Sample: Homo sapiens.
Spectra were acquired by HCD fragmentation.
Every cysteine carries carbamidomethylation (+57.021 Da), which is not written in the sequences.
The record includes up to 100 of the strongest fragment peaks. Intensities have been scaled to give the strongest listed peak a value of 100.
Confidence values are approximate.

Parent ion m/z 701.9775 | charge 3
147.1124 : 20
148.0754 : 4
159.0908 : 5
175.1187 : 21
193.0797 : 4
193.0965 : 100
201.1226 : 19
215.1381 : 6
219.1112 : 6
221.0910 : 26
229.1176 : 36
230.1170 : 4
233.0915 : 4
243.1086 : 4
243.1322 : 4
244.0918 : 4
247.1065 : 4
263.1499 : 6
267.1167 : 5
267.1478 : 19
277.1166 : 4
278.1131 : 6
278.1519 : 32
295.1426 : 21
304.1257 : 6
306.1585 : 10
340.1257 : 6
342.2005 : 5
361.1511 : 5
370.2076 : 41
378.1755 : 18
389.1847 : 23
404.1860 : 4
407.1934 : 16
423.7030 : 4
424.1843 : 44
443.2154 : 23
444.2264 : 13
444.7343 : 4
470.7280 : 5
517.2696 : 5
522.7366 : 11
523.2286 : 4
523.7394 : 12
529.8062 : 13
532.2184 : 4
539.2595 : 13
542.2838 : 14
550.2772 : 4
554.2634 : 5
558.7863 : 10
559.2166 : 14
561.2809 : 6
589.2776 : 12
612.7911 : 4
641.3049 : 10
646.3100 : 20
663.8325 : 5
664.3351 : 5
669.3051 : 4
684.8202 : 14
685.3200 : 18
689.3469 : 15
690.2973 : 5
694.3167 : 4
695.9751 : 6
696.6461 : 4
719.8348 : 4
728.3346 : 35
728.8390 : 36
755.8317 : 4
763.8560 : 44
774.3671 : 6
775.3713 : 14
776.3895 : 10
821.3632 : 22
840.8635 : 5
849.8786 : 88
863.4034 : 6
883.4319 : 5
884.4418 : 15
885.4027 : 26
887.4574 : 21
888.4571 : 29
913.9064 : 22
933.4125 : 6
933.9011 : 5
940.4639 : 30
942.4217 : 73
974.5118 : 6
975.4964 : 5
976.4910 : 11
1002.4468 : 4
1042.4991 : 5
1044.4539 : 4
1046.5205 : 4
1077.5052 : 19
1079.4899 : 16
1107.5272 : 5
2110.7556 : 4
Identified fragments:
175.1187 y1
306.1585 y2
443.2154 y3
542.2838 y4
689.3469 y5
883.4319 y7
940.4639 y8
470.7280 y8^2
1077.5052 y9
539.2595 y9^2
612.7911 y10^2
641.3049 y11^2
684.8202 y12^2
728.3346 y13^2
763.8560 y14^2
821.3632 y15^2
849.8786 y16^2
885.4027 y17^2
913.9064 y18^2
942.4217 y19^2
221.0910 b2
278.1131 b3
840.8635 y16-H2O^2
933.4125 y19-H2O^2
933.9011 y19-NH3^2
193.0965 a2
695.9751 precursor-H2O^3
243.1086 int GGAG
244.0918 int AGD
685.3200 y12^2 isotope
728.8390 y13^2 isotope
Match: GYGGAGDASSGFHGGHFVHMR 99%
Mods: none
Molecular formula: C91H126N30O27S
Theoretical neutral mass: 2102.9129 Da
Intensity explained: 50%
Bond coverage: 18 of 20
Taxon: Homo sapiens